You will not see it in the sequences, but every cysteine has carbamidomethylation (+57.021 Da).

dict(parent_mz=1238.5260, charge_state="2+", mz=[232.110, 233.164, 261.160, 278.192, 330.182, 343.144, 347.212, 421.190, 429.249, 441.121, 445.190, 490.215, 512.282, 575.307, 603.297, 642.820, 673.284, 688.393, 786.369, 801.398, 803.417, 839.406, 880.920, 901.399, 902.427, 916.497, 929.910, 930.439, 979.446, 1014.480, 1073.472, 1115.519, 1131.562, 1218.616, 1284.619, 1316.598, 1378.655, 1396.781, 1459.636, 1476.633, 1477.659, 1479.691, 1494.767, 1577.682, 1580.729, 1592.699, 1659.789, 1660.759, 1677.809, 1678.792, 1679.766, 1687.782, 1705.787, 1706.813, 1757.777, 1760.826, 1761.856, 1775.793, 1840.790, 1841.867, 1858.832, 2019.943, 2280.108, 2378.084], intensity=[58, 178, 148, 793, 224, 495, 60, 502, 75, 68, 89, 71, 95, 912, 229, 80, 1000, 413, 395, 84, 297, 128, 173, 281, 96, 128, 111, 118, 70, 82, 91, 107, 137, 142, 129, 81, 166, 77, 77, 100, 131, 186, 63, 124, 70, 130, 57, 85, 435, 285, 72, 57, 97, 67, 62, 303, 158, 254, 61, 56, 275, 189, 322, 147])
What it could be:
#1 FICVT(ph)PTTCSNTIDLPMS(ph)PR(+6) - 0.99
Molecular formula: C92[13C]6H162N26O38P2S3
Calculated mass: 2475.0382 Da
Intensity explained: 66%
Bond coverage: 13 of 19
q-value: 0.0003
Protein: Signal transducer and activator of transcription 3 (STAT3, P40763)
Protein positions: 710-729
Measured neutral mass: 2475.037 Da
Fragment assignments: a2 233.164; b2 261.160; y2 278.192; y3-98 347.212; b3 421.190; internal CVT(ph) 441.121; y3 445.190; y5-98 575.307; b5-98 603.297; y5 673.284; y6-98 688.393; y6 786.369; b7-98 801.398; y7-98 803.417; y15-98(2+) 839.406; y7 901.399; y8-98 916.497; y16-98(2+) 929.910; y17-98(2+) 979.446; y8 1014.480; y9 1115.519; y11-98 1218.616; y11 1316.598; y12-98 1378.655; y12 1476.633; y13-98 1479.691; y13 1577.682; b14-98 1592.699; y15-98 1677.809; b15-98 1705.787; y15-18 1757.777; y15 1775.793; y16-98 1858.832

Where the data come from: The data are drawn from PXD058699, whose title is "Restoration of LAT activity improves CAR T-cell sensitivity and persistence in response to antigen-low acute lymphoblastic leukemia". Sample source (organism): Homo sapiens. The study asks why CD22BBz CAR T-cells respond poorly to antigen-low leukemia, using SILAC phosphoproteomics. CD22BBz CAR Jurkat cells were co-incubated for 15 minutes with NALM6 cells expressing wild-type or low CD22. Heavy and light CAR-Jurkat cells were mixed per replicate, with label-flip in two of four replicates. The digestion used trypsin. Mass spectrometer: Q Exactive HF-X. Where isotope peaks gave a fragment's charge, it was converted to its singly charged m/z.